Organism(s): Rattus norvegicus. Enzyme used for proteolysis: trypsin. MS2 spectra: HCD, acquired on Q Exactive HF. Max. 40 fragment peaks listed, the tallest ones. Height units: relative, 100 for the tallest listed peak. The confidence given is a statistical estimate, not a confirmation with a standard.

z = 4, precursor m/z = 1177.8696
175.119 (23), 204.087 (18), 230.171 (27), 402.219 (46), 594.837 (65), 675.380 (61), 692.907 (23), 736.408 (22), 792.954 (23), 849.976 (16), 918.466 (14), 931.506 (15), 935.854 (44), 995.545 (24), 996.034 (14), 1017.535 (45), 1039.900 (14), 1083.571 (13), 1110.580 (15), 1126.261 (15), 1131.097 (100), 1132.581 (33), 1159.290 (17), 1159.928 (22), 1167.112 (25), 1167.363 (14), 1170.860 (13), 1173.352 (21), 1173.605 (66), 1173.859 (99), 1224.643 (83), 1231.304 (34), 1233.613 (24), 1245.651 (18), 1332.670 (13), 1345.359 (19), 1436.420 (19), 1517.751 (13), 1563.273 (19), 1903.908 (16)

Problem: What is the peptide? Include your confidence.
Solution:
* [+229.1629]-GDSPASSK[+229.1629]PVSINYQTEIDK[+229.1629]PSQMQVTDVQDNSISVR: 99%

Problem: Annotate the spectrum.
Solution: [(175.119, "y1"), (230.171, "whole tag"), (402.219, "b2"), (594.837, "b8^2"), (675.380, "y6"), (692.907, "b10^2"), (736.408, "b11^2"), (792.954, "b12^2"), (849.976, "b13^2"), (918.466, "y8"), (931.506, "b14^2"), (935.854, "b20^3"), (995.545, "b15^2"), (1017.535, "y9"), (1039.900, "b23^3"), (1083.571, "b24^3"), (1110.580, "b17^2"), (1126.261, "b25^3"), (1131.097, "y18^2"), (1132.581, "y10"), (1159.290, "b26^3"), (1167.112, "b18^2"), (1173.352, "p-18^4"), (1173.605, "p-17^4"), (1173.859, "p-17^4 M+1"), (1224.643, "b19^2"), (1231.304, "b28^3"), (1233.613, "y11"), (1332.670, "y12"), (1345.359, "b31^3"), (1436.420, "y35^3"), (1903.908, "y17")]

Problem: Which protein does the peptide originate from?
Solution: Fibronectin (Fn1, P04937), residues 1615 to 1651.

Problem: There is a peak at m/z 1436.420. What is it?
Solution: You are looking at y35^3 at m/z 1436.420, which corresponds to the last 35 residues (SPASSKPVSINYQTEIDKPSQMQVTDVQDNSISVR), charge 3+.